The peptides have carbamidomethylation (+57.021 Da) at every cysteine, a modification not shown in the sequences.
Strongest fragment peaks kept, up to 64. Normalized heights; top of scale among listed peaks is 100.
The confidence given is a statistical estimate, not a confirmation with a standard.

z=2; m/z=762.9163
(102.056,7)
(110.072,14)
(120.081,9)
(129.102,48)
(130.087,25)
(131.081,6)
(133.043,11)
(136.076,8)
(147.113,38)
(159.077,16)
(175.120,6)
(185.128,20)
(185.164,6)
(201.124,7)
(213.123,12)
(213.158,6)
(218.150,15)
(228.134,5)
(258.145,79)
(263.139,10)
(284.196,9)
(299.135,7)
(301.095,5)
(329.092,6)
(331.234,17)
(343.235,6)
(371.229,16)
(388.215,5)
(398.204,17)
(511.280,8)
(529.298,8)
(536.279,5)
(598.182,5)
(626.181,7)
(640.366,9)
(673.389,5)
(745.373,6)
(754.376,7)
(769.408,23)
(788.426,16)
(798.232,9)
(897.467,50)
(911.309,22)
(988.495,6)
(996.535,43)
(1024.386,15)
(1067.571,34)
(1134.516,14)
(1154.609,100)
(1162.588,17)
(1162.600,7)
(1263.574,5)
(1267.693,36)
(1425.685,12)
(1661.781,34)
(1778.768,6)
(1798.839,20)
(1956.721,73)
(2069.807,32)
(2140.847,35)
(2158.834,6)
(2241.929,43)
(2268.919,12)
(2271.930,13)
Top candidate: SAVISAVQEEQVVR[+10.0083]
Certainty: 99%
Modified residues: a heavy SILAC label on R14 | Chemical formula: C58[13C]6H111N15[15N]4O23 | Calculated mass: 1523.8183 Da | Explained intensity: 39% | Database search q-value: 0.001 | From protein: Protein RRP5 homolog (PDCD11, A0A8V0ZNQ3) | Protein's organism: Gallus gallus | Observed mass: 1523.818 Da
Peak annotations: 1154.609 = y(10) | 258.145 = b(3) | 897.467 = y(7) | 996.535 = y(8) | 1267.693 = y(11) | 1067.571 = y(9) | 769.408 = y(6) | 185.128 = y(1) | 159.077 = b(2) | 371.229 = b(4) | 284.196 = y(2) | 640.366 = y(5) | 529.298 = b(6) | 102.056 = immonium E | 131.081 = a(2) | 343.235 = a(4)

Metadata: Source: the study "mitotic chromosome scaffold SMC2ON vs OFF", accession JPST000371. Derived from Gallus gallus. Sample conditions: material: mitotic chromosome scaffold; silac mix: SMC2 on versus SMC2 off. Peptides were produced with trypsin as the protease. Spectrometer: LTQ Orbitrap Velos.